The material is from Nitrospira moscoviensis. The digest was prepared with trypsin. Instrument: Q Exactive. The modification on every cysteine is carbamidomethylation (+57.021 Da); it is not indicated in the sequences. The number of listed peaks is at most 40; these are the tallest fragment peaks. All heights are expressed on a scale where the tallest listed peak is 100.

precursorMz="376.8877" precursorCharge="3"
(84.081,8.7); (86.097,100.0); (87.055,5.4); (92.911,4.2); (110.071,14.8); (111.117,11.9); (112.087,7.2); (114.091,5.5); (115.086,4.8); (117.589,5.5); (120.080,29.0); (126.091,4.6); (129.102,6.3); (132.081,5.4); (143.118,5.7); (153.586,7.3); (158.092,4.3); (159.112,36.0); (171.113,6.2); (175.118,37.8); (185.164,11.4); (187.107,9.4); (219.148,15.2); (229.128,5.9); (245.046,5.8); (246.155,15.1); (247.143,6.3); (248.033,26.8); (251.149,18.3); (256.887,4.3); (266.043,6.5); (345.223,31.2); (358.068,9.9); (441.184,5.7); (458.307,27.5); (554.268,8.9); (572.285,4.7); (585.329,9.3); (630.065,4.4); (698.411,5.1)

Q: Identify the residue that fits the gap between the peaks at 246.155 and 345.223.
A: The spacing of 99.068 matches valine (V), whose residue mass is 99.068.

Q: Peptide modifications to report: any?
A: None.

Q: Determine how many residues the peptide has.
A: Residue count: 10.

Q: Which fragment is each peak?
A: imm. L/I (86.10), y1 (175.12), y3 (345.22), y4 (458.31), b2 (251.15), y2 (246.16), imm. H (110.07), b5-H2O (554.27), imm. R-NH3 (112.09), int. VA (171.11), y2-NH3 (229.13), int. VA-CO (143.12), b5 (572.29), y1-NH3 (158.09)

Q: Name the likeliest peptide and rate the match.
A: LHGYTVLVAR [99%]

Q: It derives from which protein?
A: histidine kinase (NITMOv2_4074, A0A0K2GHM6), residues 933 to 942.

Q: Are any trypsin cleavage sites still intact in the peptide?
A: Zero missed sites.

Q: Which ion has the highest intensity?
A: m/z 86.097 corresponds to imm. L/I, i.e. the immonium ion of leucine or isoleucine.